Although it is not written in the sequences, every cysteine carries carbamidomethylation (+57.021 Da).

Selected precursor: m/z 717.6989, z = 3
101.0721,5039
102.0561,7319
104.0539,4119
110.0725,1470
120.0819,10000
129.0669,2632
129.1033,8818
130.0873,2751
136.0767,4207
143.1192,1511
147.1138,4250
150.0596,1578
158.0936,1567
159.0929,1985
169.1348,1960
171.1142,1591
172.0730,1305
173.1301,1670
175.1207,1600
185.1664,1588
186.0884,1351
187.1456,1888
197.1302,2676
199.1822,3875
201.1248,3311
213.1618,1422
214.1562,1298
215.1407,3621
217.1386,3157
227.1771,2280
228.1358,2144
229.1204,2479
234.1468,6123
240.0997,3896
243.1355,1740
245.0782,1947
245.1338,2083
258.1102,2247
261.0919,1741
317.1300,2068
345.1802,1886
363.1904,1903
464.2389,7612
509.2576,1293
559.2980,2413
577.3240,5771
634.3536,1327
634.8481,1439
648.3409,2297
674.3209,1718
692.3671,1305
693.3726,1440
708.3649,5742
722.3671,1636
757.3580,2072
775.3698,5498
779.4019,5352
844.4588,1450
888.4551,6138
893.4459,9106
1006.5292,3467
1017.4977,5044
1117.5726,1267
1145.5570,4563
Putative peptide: KMGLEDTLEQLNAMITESK, 99%
Mods: none; Formula: C90H155N23O33S2; Theoretical neutral mass: 2150.0599 Da; Bond coverage: 14 of 18; Protein match: Kinetochore protein NDC80 homolog (NDC80, O14777); Species: Homo sapiens; Measured neutral mass: 2150.075 Da; Stretches of unproven order: K1-E5
Explained peaks:
101.0721,5039 = Imm-Q
102.0561,7319 = Imm-E
104.0539,4119 = Imm-M
110.0725,1470 = unassigned
120.0819,10000 = unassigned
129.0669,2632 = unassigned
129.1033,8818 = y1-H2O+
130.0873,2751 = y1-NH3+
136.0767,4207 = unassigned
143.1192,1511 = int GL-CO
147.1138,4250 = y1+
150.0596,1578 = unassigned
158.0936,1567 = int NA-CO
159.0929,1985 = unassigned
169.1348,1960 = unassigned
171.1142,1591 = int GL
172.0730,1305 = unassigned
173.1301,1670 = unassigned
175.1207,1600 = unassigned
185.1664,1588 = unassigned
186.0884,1351 = int NA
187.1456,1888 = int TL-CO
197.1302,2676 = int TL-H2O
199.1822,3875 = unassigned
201.1248,3311 = unassigned
213.1618,1422 = unassigned
214.1562,1298 = unassigned
215.1407,3621 = int TL
217.1386,3157 = int MI-CO
227.1771,2280 = unassigned
228.1358,2144 = int LN
229.1204,2479 = unassigned
234.1468,6123 = y2+
240.0997,3896 = int EQ-H2O
243.1355,1740 = int LE
245.0782,1947 = int ED
245.1338,2083 = int MI
258.1102,2247 = int EQ
261.0919,1741 = unassigned
317.1300,2068 = int NAM
345.1802,1886 = y3-H2O+
363.1904,1903 = y3+
464.2389,7612 = y4+
509.2576,1293 = b9++
559.2980,2413 = b5+
577.3240,5771 = y5+
634.3536,1327 = unassigned
634.8481,1439 = unassigned
648.3409,2297 = unassigned
674.3209,1718 = b6+
692.3671,1305 = unassigned
693.3726,1440 = unassigned
708.3649,5742 = y6+
722.3671,1636 = b13++
757.3580,2072 = b7-H2O+
775.3698,5498 = b7+
779.4019,5352 = y7+
844.4588,1450 = unassigned
888.4551,6138 = b8+
893.4459,9106 = y8+
1006.5292,3467 = y9+
1017.4977,5044 = b9+
1117.5726,1267 = y10-NH3+
1145.5570,4563 = b10+

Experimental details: The specimen is from Homo sapiens. Conditions of this sample: material: cell line; strain: IOSE397. Enzyme used for proteolysis: trypsin. Fragmentation type: HCD.